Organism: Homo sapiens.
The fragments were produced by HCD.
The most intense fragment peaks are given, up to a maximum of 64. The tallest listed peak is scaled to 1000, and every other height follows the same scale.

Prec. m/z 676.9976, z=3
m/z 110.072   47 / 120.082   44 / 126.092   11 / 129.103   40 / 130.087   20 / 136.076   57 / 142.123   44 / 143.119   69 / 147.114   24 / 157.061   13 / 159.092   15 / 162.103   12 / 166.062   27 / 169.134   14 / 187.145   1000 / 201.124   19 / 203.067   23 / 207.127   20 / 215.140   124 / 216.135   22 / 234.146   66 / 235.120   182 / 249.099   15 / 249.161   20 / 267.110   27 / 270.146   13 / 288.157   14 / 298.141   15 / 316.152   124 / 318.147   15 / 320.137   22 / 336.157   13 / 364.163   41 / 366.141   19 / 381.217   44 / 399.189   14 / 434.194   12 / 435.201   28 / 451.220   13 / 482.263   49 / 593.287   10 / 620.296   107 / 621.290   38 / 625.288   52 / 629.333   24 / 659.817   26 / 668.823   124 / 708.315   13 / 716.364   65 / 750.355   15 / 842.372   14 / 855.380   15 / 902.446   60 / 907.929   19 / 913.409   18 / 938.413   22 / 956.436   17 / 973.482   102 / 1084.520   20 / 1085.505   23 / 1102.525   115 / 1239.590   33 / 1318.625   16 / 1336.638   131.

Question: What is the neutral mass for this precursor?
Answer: Result 2027.971 Da; calc: (m/z − 1.00728) × 3.

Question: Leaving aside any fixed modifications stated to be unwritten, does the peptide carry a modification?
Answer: No.

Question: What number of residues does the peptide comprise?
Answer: 17 residues in total.

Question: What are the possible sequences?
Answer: TLSDLYPHEAWSFTFSK - 0.99

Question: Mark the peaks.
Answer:
147.114 y1 +K
234.146 y2 +S
381.217 y3 +F
482.263 y4 +T
629.333 y5 +F
716.364 y6 +S
902.446 y7 +W
973.482 y8 +A
1102.525 y9 +E
1239.590 y10 +H
620.296 y10++
1336.638 y11 +P
668.823 y11++
750.355 y12++ +Y
907.929 y15++ +SDL
215.140 b2 +TL
129.103 y1-H2O
130.087 y1-NH3
216.135 y2-H2O
1084.520 y9-H2O
1085.505 y9-NH3
1318.625 y11-H2O
659.817 y11-H2O++
399.189 b4-H2O
187.145 a2
201.124 int. LS
203.067 int. SD
235.120 int. PH
249.099 int. HE-H2O
267.110 int. HE
298.141 int. LSD-H2O
316.152 int. LSD
318.147 int. SFT-H2O
336.157 int. SFT
364.163 int. PHE
435.201 int. PHEA
708.315 int. PHEAWS
110.072 immonium H
120.082 immonium F
136.076 immonium Y
159.092 immonium W